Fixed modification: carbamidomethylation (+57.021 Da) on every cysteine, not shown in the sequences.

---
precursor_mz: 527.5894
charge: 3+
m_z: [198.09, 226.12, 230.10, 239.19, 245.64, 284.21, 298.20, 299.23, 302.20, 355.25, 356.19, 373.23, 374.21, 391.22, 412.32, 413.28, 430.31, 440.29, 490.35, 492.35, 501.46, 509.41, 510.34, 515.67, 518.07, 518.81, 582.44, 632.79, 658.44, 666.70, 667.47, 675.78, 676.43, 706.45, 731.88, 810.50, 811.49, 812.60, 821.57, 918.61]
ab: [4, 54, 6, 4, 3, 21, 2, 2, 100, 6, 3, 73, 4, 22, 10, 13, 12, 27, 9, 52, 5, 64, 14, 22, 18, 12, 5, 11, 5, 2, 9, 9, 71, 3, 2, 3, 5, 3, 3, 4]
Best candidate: TQSTTVEQSEPHAR(+10.01) - fairly high
Mods: a heavy SILAC label on R14; Elemental formula: C57[13C]6H103N17[15N]4O26; Error: -0.1 ppm; Explained intensity: 17%; Bond coverage: 5 of 13; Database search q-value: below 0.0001; Order not shown by the fragments: T1-Q2, T5-Q8, S9-E10, P11-R14
Peak assignments: y4 at 490.35 | y4++ at 245.64 | y6 at 706.45 | y10++ at 582.44 | y11++ at 632.79 | y12++ at 676.43 | b2 at 230.10 | y2-NH3 at 239.19 | y12-H2O++ at 667.47

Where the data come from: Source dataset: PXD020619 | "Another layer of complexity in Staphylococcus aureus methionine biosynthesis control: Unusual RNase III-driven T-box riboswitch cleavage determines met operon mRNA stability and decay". The biological source of the sample is Staphylococcus aureus subsp. aureus str. Newman. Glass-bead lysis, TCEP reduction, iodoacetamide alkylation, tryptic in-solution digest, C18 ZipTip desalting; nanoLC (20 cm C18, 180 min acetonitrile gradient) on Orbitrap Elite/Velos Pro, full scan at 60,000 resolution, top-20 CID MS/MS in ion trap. Sample conditions: strain: Newman; material: cells; medium: chemically defined medium without methionine; treatment: methionine addition after methionine deprivation; dose: 10 mM methionine. Digestion was done with trypsin. Fragments were measured at unit resolution, so match them within 0.5 m/z.